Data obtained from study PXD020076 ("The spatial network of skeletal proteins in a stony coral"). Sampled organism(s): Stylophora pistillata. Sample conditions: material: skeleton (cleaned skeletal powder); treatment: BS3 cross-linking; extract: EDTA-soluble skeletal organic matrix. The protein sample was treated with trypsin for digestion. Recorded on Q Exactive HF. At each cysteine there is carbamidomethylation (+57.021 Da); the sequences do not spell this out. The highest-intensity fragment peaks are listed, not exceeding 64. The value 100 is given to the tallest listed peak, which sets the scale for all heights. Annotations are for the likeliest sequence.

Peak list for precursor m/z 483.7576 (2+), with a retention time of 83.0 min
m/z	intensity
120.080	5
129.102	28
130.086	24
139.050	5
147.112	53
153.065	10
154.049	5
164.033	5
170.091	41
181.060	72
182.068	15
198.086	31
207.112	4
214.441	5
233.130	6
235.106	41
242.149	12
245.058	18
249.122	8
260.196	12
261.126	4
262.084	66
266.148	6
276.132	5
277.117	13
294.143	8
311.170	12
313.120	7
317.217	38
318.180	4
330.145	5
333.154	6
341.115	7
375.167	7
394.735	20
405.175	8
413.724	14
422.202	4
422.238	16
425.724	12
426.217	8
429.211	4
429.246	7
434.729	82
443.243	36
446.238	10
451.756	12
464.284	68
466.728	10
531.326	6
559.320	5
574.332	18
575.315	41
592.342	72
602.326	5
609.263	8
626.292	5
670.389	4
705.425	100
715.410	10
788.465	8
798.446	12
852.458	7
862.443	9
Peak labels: 147.112 = y1 +K | 260.196 = y2 +L | 317.217 = y3 +G | 464.284 = y4 +F | 592.342 = y5 +Q | 705.425 = y6 +L | 852.458 = y7 +M[+15.9949] | 262.084 = b2 +NM[+15.9949] | 375.167 = b3 +L | 129.102 = y1-18 | 130.086 = y1-17 | 575.315 = y5-17 | 788.465 = y7-64 | 198.086 = b2-64 | 245.058 = b2-17 | 311.170 = b3-64 | 451.756 = prec-64^2 | 233.130 = int. M[+15.9949]L-28 | 242.149 = int. LQ | 261.126 = int. M[+15.9949]L | 276.132 = int. QF | 318.180 = int. FGL | 333.154 = int. QFG | 446.238 = int. LQFG | 120.080 = immonium F
First choice: NM[+15.9949]LQFGLK
ID confidence: 0.99
Other contenders: none
Mods: oxidation on M2
Formula: C43H71N11O12S
Cleavages seen: 7 of 7
Order not shown by the fragments: none